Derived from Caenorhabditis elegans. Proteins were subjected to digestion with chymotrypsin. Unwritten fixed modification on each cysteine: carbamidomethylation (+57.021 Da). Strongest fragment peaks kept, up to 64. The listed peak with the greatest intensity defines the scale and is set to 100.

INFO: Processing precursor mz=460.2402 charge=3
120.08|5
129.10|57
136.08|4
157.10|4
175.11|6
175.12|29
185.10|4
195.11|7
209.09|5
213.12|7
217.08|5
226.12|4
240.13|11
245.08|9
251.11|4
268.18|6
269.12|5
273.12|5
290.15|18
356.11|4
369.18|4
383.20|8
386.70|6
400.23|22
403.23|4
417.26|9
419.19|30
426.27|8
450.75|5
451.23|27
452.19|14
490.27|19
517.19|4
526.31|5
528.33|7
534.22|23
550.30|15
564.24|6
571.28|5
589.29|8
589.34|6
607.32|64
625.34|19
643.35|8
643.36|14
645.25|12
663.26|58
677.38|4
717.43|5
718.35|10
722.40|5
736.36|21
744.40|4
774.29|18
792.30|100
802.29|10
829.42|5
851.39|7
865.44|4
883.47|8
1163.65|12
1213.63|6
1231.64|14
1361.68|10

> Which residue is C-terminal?
Phenylalanine (F).

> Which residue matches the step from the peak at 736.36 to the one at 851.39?
The residue matching the gap of 115.03 is aspartate (D), residue mass 115.03.

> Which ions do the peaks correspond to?
451.23	y3 +ERF
226.12	y3++
550.30	y4 +V
607.32	y5 +G
736.36	y6 +E
851.39	y7 +D
400.23	b3 +KRD
528.33	b4 +K
643.35	b5 +D
386.70	b6++ +E
829.42	b7 +G
1213.63	b10 +VER
718.35	y6-H2O
268.18	b2-NH3
383.20	b3-NH3
625.34	b5-H2O
120.08	imm. F

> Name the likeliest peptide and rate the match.
KRDKDEGVERF [secure]

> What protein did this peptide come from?
Beta-lactamase-like protein 2 homolog (Y53F4B.39, Q95Q18), residues 107 to 117.

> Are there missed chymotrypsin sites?
None.

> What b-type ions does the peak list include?
b3, b4, b5, b6, b7 and b10.

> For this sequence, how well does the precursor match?
Referenced to the computed m/z of 460.2406, the error is -0.9 ppm.